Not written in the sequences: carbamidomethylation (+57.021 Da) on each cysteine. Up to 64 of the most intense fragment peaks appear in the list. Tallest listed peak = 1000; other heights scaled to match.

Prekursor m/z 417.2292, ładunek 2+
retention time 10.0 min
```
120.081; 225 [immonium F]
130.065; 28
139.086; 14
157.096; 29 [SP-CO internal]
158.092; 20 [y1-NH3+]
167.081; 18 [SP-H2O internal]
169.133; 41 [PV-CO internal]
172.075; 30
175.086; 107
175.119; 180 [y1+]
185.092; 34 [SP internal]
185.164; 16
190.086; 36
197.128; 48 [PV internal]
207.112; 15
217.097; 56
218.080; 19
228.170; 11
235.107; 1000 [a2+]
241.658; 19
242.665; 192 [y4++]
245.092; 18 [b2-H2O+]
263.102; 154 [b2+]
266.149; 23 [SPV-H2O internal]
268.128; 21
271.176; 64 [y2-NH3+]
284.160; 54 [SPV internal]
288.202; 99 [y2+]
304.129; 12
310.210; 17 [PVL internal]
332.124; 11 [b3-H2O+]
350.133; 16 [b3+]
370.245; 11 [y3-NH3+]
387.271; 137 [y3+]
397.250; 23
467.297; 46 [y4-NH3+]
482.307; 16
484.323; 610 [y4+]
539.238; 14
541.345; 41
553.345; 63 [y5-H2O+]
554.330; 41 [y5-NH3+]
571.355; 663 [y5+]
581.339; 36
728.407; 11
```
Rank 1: DFSPVLR - 99%
Modified residues: none
Precursor error: -0.5 ppm
Explained intensity: 88%

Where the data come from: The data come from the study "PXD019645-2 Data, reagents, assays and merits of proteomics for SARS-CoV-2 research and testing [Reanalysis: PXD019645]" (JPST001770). The protease used was trypsin. Analysis was carried out on Orbitrap Fusion Lumos.